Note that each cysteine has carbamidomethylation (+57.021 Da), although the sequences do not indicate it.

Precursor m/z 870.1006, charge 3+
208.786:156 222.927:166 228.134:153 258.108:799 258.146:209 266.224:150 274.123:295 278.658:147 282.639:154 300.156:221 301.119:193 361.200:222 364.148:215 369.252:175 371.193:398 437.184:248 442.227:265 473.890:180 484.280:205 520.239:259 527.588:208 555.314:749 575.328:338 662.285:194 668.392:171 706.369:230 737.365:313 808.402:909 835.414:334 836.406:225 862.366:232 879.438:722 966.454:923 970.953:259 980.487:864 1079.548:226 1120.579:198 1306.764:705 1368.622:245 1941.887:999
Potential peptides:
1. ADALIALPGGYGTAEELMEMITWR (90%)
Mods: none | Theoretical neutral mass: 2607.2713 Da | Precursor mass error: +3.3 ppm | Explained intensity: 38% | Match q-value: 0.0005
Peak labels: 258.11 = b3+; 300.16 = internal-DAL; 361.20 = y2+; 369.25 = internal-ALIA; 371.19 = b4+; 484.28 = b5+; 555.31 = b6+; 575.33 = y4+; 668.39 = b7+; 706.37 = y5+; 835.41 = y6+; 966.45 = y7+; 970.95 = y17++; 1079.55 = y8+

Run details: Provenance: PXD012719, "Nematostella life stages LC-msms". The biological material was derived from Nematostella vectensis. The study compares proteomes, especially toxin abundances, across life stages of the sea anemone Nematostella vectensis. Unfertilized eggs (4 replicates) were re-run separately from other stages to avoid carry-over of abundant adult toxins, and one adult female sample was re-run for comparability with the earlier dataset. The proteins underwent trypsin digestion. What were the spectra measured on? Q Exactive. Peaks come from MaxQuant's processed lists, in which most multiply charged fragments are given as 1+.